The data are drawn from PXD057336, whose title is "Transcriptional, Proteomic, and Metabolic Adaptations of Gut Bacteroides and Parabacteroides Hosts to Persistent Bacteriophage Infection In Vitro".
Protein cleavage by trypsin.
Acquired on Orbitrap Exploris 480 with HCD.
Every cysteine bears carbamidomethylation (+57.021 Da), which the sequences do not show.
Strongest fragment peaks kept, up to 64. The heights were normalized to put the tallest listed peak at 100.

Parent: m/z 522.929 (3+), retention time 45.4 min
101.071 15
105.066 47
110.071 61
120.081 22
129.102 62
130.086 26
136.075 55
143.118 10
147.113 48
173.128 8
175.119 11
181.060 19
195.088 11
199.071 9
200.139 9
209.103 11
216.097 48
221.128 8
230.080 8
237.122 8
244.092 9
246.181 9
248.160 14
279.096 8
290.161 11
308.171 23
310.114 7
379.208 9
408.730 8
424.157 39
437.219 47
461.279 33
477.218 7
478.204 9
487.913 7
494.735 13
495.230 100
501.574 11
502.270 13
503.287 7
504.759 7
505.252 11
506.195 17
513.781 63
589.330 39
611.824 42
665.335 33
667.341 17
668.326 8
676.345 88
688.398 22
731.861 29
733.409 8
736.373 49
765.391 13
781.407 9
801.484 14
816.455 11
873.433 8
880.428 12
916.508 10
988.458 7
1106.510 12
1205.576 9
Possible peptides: {"SQEGEDARLYTAVK": 0.90}
Molecular formula: C66H107N19O25 | Share of listed intensity explained: 34% | Bond coverage: 5 of 13 | Observed mass: 1565.765 Da | Residues whose order the peaks leave open: S1-Q2, G4-D6, A7-A12
Fragment annotation: Imm-Q 101.071 | y1-H2O 129.102 | y1-NH3 130.086 | Imm-Y 136.075 | y1 147.113 | b2-NH3 199.071 | b2 216.097 | y2 246.181 | y8++ 461.279 | y11++ 611.824 | y12-H2O++ 667.341 | y12++ 676.345 | y13-NH3++ 731.861
Probable co-eluting peptide: QDLVNQVTK [z=2] - b2 244.092 | y2 248.160 | y5 589.330 | y6 688.398 | y7 801.484 | y8 916.508